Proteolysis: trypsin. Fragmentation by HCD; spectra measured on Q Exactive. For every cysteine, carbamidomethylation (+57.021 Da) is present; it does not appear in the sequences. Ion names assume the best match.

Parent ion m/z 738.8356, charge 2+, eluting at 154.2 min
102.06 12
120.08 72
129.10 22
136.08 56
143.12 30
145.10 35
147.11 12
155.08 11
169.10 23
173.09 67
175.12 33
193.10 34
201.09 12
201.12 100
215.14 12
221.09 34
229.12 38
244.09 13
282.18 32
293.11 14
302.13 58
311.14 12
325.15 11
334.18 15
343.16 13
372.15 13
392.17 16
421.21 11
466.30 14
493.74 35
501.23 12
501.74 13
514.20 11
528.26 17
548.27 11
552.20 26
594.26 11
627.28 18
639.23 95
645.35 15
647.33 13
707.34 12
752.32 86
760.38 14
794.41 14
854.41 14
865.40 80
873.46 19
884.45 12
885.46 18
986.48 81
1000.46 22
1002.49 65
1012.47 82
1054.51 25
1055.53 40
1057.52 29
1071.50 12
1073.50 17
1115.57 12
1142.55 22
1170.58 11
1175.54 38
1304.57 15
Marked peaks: LS internal at 201.12; y5 at 639.23; y6 at 752.32; y8 at 1012.47; y7 at 865.40; immonium F at 120.08; b2 at 173.09; b3 at 302.13; immonium Y at 136.08; y9 at 1175.54; a2 at 145.10; y1 at 175.12; y4 at 552.20; y3 at 392.17; y10 at 1304.57; EY internal at 293.11; AE internal at 201.09; immonium E at 102.06; b6-H2O at 707.34; YF internal at 311.14; b2-H2O at 155.08; b5-H2O at 594.26
Sequence: TAEYFLLSCGCR, confident, 99%
Modified residues: only the fixed ones
Calculated mass: 1475.6537 Da
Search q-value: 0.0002
Order not fixed by the main ion series: T1-A2, G10-C11